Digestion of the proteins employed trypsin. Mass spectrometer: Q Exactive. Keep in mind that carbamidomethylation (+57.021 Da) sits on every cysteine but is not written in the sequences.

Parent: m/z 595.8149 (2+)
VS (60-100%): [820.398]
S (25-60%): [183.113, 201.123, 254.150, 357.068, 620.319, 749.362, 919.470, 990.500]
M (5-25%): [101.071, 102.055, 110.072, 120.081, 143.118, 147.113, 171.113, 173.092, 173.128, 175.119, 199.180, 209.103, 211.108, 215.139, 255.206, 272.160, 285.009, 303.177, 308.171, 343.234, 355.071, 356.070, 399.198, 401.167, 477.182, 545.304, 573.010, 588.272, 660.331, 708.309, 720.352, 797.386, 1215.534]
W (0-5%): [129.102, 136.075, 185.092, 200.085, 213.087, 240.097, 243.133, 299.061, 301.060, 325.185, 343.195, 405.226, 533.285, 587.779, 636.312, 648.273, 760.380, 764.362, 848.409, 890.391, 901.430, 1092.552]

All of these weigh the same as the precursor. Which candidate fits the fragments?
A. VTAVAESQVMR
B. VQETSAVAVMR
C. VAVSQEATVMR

A. A count of matched b and y ions gives 10 for A, 2 for B and 3 for C.

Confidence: 0.99
Annotated peaks:
- y7, 820.40
- y9, 990.50
- b3-H2O, 254.15
- b2-H2O, 183.11
- y8, 919.47
- y6, 749.36
- y5, 620.32
- b2, 201.12
- a2, 173.13
- b3, 272.16
- int(AV-CO), 143.12
- y1, 175.12
- int(TA), 173.09
- int(AV), 171.11
- immonium E, 102.06
- immonium Q, 101.07
- y3, 405.23
- y4, 533.29
- int(TAVA), 343.20